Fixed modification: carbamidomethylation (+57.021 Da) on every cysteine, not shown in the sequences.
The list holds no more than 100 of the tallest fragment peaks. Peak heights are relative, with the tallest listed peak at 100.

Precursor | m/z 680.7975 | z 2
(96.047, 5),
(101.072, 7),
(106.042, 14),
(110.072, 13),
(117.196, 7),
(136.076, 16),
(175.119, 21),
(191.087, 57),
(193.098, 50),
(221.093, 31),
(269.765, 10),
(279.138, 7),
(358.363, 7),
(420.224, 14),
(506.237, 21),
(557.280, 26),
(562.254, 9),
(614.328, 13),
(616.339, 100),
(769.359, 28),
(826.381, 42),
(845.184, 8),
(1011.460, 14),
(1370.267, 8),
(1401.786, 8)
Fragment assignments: 175.119 (y1 +R) | 420.224 (y4 +SSA) | 557.280 (y5 +H) | 769.359 (y7 +PD) | 826.381 (y8 +G) | 1011.460 (y10 +GQ) | 506.237 (y10^2+) | 221.093 (b2 +GY) | 193.098 (a2) | 101.072 (imm(Q)) | 110.072 (imm(H)) | 136.076 (imm(Y))
Shortlist:
#1 GYEGQGPDHSSAR	0.99
Formula: C55H81N19O22
Calculated monoisotopic mass: 1359.5804 Da
Intensity explained: 53%
Bond coverage: 7 of 12
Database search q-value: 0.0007
Protein: Multifunctional 2-oxoglutarate metabolism enzyme (kgd, A0ABY3YYC2)
Species: Streptomyces rimosus
Specificity: one end was not made by the enzyme

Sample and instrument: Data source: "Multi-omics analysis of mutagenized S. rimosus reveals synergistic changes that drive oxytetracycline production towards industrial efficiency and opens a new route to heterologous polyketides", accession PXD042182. The sample analysed here came from Streptomyces rimosus subsp. rimosus. Sample details: material: cells. Proteolysis was carried out with trypsin. Mass spectrometer: Q Exactive HF. Processing: isotope clusters collapsed and converted to charge 1; other peaks left as measured.